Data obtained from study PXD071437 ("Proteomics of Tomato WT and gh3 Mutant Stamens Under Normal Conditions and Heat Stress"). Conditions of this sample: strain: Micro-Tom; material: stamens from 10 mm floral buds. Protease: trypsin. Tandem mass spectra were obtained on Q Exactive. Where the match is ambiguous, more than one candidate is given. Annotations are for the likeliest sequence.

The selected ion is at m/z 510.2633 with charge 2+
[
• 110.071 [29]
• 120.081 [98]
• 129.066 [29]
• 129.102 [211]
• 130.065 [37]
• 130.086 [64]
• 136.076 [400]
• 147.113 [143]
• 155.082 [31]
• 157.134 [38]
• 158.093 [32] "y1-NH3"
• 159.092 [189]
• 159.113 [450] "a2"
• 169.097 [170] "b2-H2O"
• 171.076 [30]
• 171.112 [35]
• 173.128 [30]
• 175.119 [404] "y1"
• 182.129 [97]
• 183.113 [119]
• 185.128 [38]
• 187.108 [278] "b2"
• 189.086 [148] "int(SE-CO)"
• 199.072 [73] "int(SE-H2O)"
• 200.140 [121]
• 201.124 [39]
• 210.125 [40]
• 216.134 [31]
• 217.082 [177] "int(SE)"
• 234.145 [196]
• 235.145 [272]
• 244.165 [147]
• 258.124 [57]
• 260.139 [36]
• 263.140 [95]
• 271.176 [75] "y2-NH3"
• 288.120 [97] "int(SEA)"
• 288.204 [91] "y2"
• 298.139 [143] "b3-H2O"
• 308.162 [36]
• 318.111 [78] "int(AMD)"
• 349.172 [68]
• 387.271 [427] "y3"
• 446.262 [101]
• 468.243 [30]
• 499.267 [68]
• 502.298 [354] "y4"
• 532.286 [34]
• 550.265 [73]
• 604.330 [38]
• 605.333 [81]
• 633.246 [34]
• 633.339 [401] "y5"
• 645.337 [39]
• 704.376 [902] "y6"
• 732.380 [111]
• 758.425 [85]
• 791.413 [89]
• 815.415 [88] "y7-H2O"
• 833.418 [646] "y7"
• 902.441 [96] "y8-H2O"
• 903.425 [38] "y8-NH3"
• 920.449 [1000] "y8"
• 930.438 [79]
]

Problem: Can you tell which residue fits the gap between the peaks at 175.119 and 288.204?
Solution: The match is leucine or isoleucine (L/I): gap 113.085, residue mass 113.084.

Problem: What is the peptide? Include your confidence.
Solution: VSEAMDVLR (prob. 99%)

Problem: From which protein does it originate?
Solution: Polyadenylate-binding protein (LOC101261596, A0A3Q7JBV0), residues 634 to 642.

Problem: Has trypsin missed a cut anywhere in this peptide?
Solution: There are none.

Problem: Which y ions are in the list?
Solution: y1, y2, y3, y4, y5, y6, y7 and y8.

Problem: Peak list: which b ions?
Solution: b2.